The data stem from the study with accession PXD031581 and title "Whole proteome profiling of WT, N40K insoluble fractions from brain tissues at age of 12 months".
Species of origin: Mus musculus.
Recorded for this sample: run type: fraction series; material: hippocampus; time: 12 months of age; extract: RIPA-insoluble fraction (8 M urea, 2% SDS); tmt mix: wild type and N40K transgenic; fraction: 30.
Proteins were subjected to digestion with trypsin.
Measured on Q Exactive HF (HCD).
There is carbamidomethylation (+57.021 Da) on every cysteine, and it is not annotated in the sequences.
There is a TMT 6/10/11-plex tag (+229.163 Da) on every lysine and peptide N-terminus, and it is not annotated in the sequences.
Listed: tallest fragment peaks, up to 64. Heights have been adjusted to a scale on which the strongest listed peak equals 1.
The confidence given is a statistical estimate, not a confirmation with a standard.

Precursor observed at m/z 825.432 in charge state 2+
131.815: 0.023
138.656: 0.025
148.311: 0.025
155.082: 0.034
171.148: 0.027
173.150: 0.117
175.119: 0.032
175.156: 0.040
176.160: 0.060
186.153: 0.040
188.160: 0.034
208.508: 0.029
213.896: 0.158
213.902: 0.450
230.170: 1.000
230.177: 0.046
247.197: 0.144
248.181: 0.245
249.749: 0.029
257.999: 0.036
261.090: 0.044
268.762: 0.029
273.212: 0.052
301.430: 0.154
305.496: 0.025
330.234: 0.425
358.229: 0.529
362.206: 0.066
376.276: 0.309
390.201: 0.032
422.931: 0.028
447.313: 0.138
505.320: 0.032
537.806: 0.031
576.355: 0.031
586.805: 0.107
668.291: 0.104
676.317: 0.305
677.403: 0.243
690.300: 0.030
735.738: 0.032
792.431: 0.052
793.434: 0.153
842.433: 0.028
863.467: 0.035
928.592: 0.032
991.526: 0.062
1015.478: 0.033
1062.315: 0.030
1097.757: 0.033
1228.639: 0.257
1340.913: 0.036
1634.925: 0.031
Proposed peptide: QPGM[+15.9949]GAADTEAK
Probability correct: 0.99
Chemical formula: C63[13C]8H118N16[15N]2O24S
Explained intensity: 53%
Backbone bonds with an ion: 8 of 11
Protein match: Protein piccolo (Pclo, Q9QYX7)
Location: 4919-4930
Species: Mus musculus
Measured neutral mass: 1648.849 Da
Residues the ladder does not order: P2-M4, G5-A6
Interpreted peaks:
- 230.170: tag ion
- 330.234: a(1)
- 358.229: b(1)
- 376.276: y(1)
- 447.313: y(2)
- 576.355: y(3)
- 677.403: y(4)
- 792.431: y(5)
- 793.434: parent-CH4SO++
- 863.467: y(6)
- 991.526: y(8)
- 1228.639: y(11)-CH4SO